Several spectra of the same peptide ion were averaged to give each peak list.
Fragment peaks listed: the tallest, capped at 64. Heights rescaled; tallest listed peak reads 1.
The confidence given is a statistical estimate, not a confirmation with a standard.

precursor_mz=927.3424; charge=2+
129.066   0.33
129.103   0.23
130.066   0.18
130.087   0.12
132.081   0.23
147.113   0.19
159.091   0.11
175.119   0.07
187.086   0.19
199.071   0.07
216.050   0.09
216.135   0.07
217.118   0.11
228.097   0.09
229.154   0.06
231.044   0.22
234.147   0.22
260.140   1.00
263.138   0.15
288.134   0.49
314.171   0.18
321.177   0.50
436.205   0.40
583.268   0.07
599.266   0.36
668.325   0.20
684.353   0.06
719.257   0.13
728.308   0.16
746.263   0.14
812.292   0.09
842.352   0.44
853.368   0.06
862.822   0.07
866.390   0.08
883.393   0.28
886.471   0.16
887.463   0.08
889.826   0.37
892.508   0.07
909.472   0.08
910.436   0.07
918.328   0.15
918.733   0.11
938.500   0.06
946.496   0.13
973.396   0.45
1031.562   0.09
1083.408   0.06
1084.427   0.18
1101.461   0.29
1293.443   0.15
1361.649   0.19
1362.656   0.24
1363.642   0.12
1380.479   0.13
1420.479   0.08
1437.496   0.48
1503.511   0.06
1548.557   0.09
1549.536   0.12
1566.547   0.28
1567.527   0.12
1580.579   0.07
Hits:
- TWGC(gsh)QMNEYDSSK (confidence 99%)
Chemical formula: C74H108N20O30S3
Matched intensity: 52%
Cleavages seen: 10 of 12
Residues whose order the peaks leave open: T1-W2, G3-C4
Fragment annotation: 129.103 y1-H2O | 130.087 y1-NH3 | 147.113 y1 | 159.091 Imm-W | 216.135 y2-H2O | 217.118 y2-NH3 | 234.147 y2 | 260.140 a2 | 288.134 b2 | 321.177 y3 | 436.205 y4 | 599.266 y5 | 728.308 y6 | 746.263 y10-H2O²⁺ | 842.352 y7 | 918.328 prec-H2O²⁺ | 973.396 y8 | 1084.427 y9-NH3 | 1101.461 y9 | 1548.557 y11-H2O | 1549.536 y11-NH3 | 1566.547 y11 | 1567.527 y11 isotope

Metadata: The material is from Escherichia coli. Fragmentation = HCD.